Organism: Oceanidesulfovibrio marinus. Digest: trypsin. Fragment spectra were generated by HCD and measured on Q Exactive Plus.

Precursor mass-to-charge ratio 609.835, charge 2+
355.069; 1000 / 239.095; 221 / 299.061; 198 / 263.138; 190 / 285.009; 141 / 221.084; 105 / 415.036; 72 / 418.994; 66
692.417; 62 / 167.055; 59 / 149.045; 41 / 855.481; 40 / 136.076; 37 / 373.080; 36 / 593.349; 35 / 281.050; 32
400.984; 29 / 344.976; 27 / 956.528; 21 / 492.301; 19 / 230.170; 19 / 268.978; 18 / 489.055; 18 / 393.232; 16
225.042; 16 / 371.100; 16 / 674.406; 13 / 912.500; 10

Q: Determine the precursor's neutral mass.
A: 1217.655 Da, found by subtracting 1.00728 from the m/z and multiplying the difference by 2.

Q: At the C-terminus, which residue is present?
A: F, phenylalanine.

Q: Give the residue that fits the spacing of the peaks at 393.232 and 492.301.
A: The spacing of 99.069 matches valine (V), whose residue mass is 99.068.

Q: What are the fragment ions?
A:
263.138  y2
393.232  b1
492.301  b2
593.349  b3
692.417  b4
855.481  b5
956.528  b6
674.406  b4-18
136.076  Y immonium
230.170  cleaved tag

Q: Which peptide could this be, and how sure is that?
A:
1. (+229.16)-YVTVYTPF: firm

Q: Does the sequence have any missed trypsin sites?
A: Zero missed sites.

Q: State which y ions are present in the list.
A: y2.